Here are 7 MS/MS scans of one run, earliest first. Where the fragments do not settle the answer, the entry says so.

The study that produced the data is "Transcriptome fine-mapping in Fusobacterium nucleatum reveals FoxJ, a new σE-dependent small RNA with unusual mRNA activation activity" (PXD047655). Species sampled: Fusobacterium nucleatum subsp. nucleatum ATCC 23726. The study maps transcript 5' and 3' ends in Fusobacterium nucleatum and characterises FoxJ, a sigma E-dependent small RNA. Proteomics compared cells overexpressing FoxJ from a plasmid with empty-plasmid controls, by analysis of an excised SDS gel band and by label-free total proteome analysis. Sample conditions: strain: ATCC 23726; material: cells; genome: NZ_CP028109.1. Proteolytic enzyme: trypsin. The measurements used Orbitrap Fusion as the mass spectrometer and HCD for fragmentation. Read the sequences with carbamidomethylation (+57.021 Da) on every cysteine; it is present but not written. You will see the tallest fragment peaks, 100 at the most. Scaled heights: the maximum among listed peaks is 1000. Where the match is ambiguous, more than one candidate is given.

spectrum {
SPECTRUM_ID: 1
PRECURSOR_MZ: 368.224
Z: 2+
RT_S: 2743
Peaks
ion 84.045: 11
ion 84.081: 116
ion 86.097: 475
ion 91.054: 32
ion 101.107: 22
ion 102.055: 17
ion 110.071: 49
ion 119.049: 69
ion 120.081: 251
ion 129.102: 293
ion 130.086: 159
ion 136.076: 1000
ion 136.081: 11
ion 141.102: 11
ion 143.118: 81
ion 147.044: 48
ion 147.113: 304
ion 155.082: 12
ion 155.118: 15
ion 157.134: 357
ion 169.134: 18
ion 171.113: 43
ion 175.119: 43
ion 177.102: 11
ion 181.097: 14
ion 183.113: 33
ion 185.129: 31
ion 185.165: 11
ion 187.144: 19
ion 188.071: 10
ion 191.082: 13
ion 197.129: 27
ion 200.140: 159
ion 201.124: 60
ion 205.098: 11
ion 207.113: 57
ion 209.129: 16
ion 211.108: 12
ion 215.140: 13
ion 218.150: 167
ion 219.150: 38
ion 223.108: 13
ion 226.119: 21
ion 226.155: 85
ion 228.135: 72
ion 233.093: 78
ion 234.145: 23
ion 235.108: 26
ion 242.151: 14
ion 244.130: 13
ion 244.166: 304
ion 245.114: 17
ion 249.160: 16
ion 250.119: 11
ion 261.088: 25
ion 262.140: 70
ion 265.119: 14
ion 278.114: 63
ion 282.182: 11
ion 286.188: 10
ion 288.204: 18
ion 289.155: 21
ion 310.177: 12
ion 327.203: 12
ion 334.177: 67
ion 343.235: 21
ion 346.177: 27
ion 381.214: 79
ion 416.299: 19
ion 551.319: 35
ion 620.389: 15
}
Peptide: AIGIYAK
Match probability: 0.30
Also possible: ALGIYAK, probability 0.10
These differ only by I and L, which have the same mass.
Peak assignments for the leading candidate: 136.08: imm Y | 86.10: imm L/I | 157.13: a2 | 147.11: y1 | 129.10: y1-H2O | 218.15: y2 | 200.14: y2-H2O | 130.09: y1-NH3 | 84.08: imm K-NH3 | 143.12: internal IG-CO | 381.21: y3 | 334.18: internal GIY | 201.12: y2-NH3 | 207.11: internal YA-CO | 171.11: internal IG | 551.32: y5 | 185.13: b2 | 235.11: internal YA | 101.11: imm K | 242.15: b3

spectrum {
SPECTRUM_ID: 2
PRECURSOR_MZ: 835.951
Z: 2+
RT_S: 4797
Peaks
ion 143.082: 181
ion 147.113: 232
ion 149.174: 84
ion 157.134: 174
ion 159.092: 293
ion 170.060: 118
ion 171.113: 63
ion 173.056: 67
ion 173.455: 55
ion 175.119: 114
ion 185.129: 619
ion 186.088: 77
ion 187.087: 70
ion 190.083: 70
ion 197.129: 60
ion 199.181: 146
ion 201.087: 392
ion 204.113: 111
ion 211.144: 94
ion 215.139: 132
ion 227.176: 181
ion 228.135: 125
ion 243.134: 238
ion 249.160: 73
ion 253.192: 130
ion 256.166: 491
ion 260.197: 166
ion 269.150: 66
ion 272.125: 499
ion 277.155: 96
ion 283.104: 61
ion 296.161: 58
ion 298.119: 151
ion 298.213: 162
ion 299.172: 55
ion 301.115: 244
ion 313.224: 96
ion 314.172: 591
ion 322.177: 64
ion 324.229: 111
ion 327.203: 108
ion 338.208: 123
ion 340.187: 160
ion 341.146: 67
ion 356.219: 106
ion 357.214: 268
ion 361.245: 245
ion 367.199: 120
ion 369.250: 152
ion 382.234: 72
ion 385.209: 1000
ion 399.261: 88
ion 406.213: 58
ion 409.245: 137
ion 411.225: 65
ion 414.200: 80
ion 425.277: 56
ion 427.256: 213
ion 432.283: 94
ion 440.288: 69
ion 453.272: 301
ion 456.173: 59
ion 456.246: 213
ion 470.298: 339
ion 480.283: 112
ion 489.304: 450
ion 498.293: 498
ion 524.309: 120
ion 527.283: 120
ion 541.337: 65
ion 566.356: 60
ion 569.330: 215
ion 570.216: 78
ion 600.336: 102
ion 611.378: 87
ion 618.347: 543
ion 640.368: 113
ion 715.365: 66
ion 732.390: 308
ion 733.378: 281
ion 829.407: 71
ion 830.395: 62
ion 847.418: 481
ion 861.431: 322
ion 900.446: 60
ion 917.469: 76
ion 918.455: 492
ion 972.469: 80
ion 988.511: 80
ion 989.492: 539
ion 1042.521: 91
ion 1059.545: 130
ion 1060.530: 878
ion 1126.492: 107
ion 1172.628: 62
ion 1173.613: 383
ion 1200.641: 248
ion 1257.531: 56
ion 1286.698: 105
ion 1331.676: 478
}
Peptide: unidentified

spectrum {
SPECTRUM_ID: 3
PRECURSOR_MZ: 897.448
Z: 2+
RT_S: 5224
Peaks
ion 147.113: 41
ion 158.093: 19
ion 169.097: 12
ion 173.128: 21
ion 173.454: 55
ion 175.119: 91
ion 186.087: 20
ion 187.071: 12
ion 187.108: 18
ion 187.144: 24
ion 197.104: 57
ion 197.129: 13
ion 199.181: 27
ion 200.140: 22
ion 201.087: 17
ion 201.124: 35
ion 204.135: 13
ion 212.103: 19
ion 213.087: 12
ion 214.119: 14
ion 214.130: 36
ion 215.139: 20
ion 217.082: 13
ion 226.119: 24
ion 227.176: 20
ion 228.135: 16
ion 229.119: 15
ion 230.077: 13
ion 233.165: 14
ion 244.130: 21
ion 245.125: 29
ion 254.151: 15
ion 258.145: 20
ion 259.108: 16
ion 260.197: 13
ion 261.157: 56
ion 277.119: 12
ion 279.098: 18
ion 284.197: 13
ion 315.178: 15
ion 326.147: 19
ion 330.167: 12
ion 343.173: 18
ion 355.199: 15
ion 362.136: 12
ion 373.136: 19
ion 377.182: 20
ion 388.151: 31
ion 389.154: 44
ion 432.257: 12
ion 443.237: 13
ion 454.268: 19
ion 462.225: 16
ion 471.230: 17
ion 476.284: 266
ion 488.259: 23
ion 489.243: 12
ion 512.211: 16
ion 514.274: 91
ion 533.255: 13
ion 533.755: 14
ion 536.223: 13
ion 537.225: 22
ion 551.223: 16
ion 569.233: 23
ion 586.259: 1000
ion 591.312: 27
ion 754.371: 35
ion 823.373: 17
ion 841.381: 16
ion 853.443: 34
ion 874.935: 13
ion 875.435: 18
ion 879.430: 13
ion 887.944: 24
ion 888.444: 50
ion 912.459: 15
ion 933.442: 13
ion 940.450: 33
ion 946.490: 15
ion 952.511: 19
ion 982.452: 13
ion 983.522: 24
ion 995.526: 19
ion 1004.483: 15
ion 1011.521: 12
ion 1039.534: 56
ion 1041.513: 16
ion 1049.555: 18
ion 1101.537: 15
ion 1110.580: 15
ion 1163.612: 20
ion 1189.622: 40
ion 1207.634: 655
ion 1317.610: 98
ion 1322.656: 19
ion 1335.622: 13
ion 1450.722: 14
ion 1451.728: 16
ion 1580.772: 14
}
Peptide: unidentified
A peptide near this m/z would explain some peaks: GREGADPASVVYDTLSR (2+, m/z 896.95): 175.12: y1 | 214.13: b2 | 343.17: b3 | 471.23: b5 | 476.28: y4 | 586.26: b6 | 591.31: y5 | 754.37: y6 | 841.38: b9 | 853.44: y7 | 940.45: b10 | 952.51: y8 | 1110.58: y10 | 1207.63: y11 | 1317.61: b13 | 1322.66: y12 | 1450.72: y14

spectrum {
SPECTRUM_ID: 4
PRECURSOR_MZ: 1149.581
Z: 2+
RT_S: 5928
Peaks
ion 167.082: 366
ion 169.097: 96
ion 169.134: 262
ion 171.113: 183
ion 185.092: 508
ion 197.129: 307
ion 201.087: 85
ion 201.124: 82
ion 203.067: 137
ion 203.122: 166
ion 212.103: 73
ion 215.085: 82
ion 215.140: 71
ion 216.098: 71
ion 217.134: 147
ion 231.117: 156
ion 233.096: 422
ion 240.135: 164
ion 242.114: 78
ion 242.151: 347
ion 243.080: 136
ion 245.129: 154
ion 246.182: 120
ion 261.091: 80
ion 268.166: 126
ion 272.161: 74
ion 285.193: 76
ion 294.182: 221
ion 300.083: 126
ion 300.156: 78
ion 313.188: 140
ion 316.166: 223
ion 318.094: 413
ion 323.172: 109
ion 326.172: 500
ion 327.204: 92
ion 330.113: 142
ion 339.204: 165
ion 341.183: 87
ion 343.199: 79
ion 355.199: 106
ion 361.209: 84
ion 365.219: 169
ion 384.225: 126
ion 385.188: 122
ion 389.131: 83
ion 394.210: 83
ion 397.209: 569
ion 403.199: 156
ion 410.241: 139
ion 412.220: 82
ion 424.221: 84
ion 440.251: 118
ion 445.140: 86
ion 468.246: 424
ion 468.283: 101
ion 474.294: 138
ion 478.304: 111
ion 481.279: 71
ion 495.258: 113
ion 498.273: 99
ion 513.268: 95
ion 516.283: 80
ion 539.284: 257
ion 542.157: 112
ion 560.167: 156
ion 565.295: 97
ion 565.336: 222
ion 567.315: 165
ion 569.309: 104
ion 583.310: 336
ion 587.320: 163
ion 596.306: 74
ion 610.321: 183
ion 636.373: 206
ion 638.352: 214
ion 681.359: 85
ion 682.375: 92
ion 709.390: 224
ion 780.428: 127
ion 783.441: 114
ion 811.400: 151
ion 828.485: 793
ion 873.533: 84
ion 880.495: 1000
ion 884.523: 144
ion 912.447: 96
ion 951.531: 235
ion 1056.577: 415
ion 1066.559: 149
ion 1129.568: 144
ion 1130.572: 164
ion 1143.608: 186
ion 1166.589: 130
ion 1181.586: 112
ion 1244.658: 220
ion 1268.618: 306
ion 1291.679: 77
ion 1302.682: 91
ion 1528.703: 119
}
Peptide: none found

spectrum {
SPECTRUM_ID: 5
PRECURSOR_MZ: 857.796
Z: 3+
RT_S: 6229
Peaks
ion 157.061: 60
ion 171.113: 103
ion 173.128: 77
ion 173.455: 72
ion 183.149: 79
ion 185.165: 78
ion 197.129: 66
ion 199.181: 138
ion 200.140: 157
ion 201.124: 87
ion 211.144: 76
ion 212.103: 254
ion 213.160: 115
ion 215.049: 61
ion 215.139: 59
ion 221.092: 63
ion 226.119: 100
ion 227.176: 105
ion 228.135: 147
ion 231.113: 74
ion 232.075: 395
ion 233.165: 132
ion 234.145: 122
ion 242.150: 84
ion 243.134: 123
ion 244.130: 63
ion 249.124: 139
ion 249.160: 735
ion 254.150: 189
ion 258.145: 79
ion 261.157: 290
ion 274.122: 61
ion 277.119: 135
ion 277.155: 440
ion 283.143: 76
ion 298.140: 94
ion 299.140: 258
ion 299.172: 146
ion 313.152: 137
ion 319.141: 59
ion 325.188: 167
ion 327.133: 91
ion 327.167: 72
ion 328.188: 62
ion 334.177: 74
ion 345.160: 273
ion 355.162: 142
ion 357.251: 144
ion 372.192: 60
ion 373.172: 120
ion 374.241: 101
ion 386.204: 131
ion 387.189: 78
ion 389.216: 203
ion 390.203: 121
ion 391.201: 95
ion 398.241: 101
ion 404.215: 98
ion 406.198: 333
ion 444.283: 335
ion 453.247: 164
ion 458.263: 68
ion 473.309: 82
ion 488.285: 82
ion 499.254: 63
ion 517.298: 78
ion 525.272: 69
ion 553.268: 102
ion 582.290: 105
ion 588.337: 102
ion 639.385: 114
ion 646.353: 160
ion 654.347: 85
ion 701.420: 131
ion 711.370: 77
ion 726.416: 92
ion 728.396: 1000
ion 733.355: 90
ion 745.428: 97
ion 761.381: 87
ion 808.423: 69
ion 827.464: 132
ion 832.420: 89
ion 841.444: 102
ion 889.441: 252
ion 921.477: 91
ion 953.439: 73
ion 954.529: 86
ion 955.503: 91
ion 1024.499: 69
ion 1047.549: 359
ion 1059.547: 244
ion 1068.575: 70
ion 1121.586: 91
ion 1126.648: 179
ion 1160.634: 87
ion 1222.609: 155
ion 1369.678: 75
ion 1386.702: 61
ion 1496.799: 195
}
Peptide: unidentified

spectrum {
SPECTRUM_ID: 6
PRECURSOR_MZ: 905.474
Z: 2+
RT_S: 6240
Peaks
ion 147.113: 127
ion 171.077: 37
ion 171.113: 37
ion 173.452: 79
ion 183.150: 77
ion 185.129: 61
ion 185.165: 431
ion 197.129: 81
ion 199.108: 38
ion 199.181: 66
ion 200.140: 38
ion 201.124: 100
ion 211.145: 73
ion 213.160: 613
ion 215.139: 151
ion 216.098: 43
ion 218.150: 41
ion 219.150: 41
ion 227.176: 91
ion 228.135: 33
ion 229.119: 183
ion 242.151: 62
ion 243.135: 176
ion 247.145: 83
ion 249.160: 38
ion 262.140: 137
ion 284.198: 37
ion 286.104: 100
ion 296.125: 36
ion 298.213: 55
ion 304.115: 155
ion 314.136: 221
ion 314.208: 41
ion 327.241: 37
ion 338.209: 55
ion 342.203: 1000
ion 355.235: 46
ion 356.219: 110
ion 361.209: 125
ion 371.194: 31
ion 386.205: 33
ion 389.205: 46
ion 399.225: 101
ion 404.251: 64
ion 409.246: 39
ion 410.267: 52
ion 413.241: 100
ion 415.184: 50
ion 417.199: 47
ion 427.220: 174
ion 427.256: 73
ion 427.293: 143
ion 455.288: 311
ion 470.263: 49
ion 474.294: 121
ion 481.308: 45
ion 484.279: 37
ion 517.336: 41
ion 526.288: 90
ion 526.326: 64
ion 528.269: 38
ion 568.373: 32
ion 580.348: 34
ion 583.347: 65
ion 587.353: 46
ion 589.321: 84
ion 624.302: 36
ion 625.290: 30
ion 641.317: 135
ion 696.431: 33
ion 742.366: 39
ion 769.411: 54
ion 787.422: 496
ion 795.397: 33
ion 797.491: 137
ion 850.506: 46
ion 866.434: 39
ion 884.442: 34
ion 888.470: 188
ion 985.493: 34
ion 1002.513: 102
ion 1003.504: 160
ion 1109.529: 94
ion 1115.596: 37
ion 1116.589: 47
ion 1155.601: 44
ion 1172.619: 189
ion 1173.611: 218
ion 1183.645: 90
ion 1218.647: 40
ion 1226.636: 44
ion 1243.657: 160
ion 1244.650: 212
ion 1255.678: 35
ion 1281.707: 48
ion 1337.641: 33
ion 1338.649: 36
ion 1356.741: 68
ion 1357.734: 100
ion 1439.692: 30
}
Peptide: unassigned

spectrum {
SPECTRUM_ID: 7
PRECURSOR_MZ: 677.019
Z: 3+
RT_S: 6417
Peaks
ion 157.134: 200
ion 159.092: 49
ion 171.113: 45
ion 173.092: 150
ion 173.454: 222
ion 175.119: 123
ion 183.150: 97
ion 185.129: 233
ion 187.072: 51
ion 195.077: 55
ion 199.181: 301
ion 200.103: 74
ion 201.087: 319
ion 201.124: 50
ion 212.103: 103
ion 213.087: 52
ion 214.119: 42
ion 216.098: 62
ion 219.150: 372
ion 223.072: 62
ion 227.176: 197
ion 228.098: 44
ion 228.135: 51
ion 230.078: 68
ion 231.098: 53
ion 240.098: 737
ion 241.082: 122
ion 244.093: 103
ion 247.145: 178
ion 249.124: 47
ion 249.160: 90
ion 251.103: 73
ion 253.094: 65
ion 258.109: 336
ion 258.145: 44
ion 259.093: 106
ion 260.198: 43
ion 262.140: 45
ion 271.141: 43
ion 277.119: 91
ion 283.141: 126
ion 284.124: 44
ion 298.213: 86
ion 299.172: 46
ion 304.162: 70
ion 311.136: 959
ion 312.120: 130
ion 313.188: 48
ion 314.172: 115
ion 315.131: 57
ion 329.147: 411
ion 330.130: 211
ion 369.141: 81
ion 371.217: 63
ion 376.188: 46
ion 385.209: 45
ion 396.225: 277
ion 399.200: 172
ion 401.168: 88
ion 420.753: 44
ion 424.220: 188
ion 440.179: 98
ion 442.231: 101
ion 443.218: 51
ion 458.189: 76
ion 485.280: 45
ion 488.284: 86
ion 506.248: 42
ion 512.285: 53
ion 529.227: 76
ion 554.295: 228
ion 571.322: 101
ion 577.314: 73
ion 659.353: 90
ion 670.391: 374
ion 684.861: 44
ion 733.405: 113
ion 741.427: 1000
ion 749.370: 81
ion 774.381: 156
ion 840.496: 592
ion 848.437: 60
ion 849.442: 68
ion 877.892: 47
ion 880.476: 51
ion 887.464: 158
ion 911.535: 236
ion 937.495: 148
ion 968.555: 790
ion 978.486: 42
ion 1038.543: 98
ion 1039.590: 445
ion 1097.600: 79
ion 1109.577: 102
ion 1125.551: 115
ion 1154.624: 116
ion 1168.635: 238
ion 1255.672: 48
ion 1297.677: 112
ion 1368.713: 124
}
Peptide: no confident match
A peptide near this m/z would explain some peaks: FVVNGEETGPILDFIHDK (3+, m/z 677.35): 247.15: b2 | 262.14: y2 | 399.20: y3 | 512.29: y4 | 659.35: y5 | 774.38: y6 | 887.46: y7 | 1097.60: y9 | 1154.62: y10 | 1255.67: y11